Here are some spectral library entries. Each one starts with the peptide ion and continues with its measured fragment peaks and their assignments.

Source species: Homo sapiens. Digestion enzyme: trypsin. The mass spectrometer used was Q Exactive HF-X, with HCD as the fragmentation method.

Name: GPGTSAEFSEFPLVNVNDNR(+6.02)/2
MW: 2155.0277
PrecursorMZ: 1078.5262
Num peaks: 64
212.10 5 b3
228.14 4
238.12 8
264.22 4
285.16 3 a4
295.14 9 b4-H2O
295.18 31 y2
300.33 5
300.37 6
313.15 8 b4
376.25 7
382.17 9 b5-H2O
418.17 4
435.20 5
453.21 8 b6-H2O
524.25 13 y4
543.24 6 internal-PGTSAE
564.24 7
582.26 10 b7-H2O
600.27 11 b7
623.32 10 y5
702.31 3
703.32 4
711.31 5
719.34 4 a8
720.34 6 y6-NH3
729.32 11 b8-H2O
737.36 37 y6
747.33 7 b8
798.34 4
816.36 4 b9-H2O
836.44 11 y7
945.40 3 b10-H2O
949.51 7 y8
963.42 6
1029.52 7
1045.57 4
1046.57 100 y9
1061.01 5
1069.51 6 precursor-H2O^2+
1082.50 4
1092.47 8 b11-H2O
1110.47 8 b11
1128.53 4
1176.61 6 y10-NH3
1193.64 45 y10
1321.62 4
1322.69 20 y11
1377.63 3
1392.70 4 y12-NH3
1409.72 56 y12
1419.68 4 b14
1420.65 4
1540.74 4
1556.79 44 y13
1667.81 3 y14-H2O
1668.80 4 y14-NH3
1685.83 24 y14
1687.81 7
1756.85 13 y15
1757.87 10
1843.93 14
1844.90 14
2001.95 3 y18
Assignment confidence: confident